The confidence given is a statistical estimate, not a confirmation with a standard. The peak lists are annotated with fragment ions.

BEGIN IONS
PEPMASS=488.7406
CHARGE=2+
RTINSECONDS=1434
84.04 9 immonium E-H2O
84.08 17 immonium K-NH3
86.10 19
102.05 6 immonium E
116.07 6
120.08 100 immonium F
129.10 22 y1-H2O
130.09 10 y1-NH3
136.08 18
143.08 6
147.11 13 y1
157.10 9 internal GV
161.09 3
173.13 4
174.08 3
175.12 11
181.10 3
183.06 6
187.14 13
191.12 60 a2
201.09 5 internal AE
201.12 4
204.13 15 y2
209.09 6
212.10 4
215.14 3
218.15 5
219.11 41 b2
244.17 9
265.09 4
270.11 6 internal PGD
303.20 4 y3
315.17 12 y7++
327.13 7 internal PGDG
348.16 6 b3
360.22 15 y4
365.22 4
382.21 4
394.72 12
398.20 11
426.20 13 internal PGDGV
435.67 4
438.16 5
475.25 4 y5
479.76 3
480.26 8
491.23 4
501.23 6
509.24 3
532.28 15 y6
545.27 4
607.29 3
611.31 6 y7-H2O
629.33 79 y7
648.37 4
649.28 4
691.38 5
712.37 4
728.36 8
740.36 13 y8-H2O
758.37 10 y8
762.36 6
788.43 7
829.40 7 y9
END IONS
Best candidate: FAEPGDGVGK
Estimated probability: 0.99
Chemical formula: C43H65N11O15 | Matched intensity: 68% | Bonds covered: 9 of 9

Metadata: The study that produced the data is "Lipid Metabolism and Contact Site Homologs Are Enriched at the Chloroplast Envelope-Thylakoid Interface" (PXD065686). Sample origin: Lathyrus oleraceus. Experimental condition: material: chloroplast membrane fraction; extract: sucrose gradient membrane fraction, in-gel tryptic digest. Protease for the digest: trypsin. Instrument for these spectra: Orbitrap Eclipse.